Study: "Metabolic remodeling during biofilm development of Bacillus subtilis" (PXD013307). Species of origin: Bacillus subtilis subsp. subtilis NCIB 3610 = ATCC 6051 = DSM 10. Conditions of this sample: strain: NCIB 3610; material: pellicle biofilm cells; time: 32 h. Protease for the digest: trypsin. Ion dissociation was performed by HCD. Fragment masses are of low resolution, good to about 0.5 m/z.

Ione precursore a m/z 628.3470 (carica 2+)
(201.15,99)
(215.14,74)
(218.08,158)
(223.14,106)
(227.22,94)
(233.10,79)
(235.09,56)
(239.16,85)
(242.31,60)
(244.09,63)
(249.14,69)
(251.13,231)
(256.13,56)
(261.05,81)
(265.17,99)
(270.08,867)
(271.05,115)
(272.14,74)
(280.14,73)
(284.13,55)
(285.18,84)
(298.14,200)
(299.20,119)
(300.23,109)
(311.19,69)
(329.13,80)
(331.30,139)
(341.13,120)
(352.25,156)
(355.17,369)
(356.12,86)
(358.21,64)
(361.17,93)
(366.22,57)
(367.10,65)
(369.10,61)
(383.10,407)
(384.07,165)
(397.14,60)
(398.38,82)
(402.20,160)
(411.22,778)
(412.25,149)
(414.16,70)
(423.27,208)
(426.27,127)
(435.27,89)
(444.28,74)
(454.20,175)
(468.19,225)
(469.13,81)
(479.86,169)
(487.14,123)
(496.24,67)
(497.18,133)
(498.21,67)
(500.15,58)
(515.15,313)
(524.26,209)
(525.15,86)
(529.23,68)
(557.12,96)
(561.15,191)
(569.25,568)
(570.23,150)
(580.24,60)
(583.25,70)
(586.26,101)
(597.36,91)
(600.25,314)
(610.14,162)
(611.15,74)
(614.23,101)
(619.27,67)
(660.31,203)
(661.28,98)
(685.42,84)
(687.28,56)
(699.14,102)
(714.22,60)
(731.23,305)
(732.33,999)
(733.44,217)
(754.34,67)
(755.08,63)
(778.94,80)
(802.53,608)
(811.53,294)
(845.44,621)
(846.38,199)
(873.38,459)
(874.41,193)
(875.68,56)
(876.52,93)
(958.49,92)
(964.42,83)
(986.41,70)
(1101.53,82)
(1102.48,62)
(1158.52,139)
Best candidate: (pyro)-QWILYTHIAK 99%
Mods: cyclisation to pyroglutamate on the N-terminus
Formula: C62H90N14O14
Backbone bonds with an ion: 7 of 9
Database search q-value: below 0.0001
Species: Bacillus subtilis
Interpreted peaks: 218.08: y(2) +AK | 331.30: y(3) +I | 468.19: y(4) +H | 569.25: y(5) +T | 285.18: y(5) 2+ | 732.33: y(6) +Y | 845.44: y(7) +L | 423.27: y(7) 2+ | 958.49: y(8) +I | 479.86: y(8) 2+ | 298.14: b(2) +(pyro)-QW | 411.22: b(3) +I | 524.26: b(4) +L | 687.28: b(5) +Y | 201.15: y(2)-NH3 | 714.22: y(6)-H2O | 280.14: b(2)-H2O | 270.08: a(2) | 383.10: a(3) | 496.24: a(4) | 619.27: precursor-H2O 2+ | 412.25: b(3) 13C | 469.13: y(4) 13C | 525.15: b(4) 13C | 570.23: y(5) 13C | 733.44: y(6) 13C | 846.38: y(7) 13C